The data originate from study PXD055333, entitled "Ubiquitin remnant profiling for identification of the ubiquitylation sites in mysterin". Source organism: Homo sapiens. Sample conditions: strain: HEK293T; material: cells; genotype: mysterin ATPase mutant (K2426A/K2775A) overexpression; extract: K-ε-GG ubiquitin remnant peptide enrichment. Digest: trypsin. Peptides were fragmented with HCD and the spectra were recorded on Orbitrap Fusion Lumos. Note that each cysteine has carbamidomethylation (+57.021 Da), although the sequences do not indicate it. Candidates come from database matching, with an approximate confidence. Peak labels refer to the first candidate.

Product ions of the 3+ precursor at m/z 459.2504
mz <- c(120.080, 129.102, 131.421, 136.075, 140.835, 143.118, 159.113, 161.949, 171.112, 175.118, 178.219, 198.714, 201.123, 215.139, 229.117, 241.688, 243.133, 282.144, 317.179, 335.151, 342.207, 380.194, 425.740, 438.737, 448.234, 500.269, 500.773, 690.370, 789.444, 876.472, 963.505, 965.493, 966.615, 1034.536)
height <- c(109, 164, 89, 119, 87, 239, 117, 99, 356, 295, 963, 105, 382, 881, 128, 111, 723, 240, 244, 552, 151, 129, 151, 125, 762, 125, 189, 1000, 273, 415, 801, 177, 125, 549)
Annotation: y1 = 175.118, y2 = 335.151, y3 = 448.234, y4 = 690.370, y5 = 789.444, y6 = 876.472, y6 2+ = 438.737, y7 = 963.505, y8 = 1034.536, b2 = 243.133, b3 = 342.207, b5 = 500.269, a2 = 215.139, int. VA-CO = 143.118, int. VA = 171.112, int. EV-CO = 201.123, int. EV = 229.117
Shortlist:
1. IEVASSVK(gg)LCR | 99%
Mods: a diglycine remnant of ubiquitin on K8 | Theoretical neutral mass: 1374.7289 Da | Precursor mass error: +0.3 ppm | Backbone bonds with an ion: 9 of 10 | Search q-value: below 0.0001 | Organism: Homo sapiens | Neutral mass: 1374.729 Da